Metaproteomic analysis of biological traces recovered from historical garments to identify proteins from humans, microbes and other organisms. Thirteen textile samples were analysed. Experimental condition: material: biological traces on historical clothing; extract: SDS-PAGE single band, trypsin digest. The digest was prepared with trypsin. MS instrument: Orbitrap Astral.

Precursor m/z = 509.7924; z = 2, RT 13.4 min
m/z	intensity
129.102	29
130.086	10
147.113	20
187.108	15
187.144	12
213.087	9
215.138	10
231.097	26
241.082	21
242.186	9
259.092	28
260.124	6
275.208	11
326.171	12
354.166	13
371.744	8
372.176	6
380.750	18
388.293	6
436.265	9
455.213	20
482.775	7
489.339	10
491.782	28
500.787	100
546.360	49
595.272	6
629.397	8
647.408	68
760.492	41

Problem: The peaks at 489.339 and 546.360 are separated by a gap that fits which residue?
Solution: Subtraction gives 57.021, which matches the residue mass of glycine (G) (57.021).

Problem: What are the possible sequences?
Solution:
  EELTGTLKK	confident

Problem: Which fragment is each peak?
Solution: 129.10 y1-H2O, 130.09 y1-NH3, 147.11 y1, 187.14 internal-LT-CO, 215.14 internal-LT, 231.10 a2, 241.08 b2-H2O, 242.19 internal-LK, 259.09 b2, 260.12 internal-TGT, 275.21 y2, 354.17 b3-H2O, 371.74 y7-H2O²⁺, 372.18 b3, 380.75 y7²⁺, 388.29 y3, 436.27 y8-H2O²⁺, 455.21 b4-H2O, 489.34 y4, 500.79 prec-H2O²⁺, 546.36 y5, 629.40 y6-H2O, 647.41 y6, 760.49 y7